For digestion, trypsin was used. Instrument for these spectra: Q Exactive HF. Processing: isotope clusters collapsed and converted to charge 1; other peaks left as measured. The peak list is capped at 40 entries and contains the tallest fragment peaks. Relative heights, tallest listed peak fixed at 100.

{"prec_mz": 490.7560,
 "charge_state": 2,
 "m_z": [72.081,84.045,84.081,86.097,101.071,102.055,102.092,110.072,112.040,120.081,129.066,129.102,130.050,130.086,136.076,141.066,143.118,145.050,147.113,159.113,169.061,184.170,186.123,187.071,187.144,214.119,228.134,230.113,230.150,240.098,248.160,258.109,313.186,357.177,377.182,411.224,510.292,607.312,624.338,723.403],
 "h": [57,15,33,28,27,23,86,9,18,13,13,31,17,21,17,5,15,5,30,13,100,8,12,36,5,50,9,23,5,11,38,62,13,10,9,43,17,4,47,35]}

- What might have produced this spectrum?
  [Acetyl]-SGAVNVYTK 99%

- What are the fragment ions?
  169.061: b2-18; 258.109: b3; 72.081: V immonium; 214.119: internal VN; 624.338: y5; 411.224: y3; 248.160: y2; 187.071: b2; 723.403: y6; 84.081: K-17 immonium; 129.102: y1-18; 147.113: y1; 101.071: internal GA-28; 102.055: a1; 230.113: a3; 130.086: y1-17; 510.292: y4; 136.076: Y immonium; 130.050: b1; 313.186: internal VNV; 129.066: internal GA; 186.123: internal VN-28; 240.098: b3-18; 357.177: b4; 228.134: internal GAV; 377.182: internal NVY; 230.150: y2-18; 607.312: y5-17

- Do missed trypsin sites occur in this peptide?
  No missed sites.

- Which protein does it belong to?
  Uncharacterized protein (BJF96_g8525, A0A2J8BU03), residues 2 to 10.

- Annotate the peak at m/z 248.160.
  The peak at m/z 248.160 is the ion y2, which here means the last 2 residues (TK), charge 1+.

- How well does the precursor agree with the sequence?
  Theory gives m/z 490.7560; the error is then 0.0 ppm.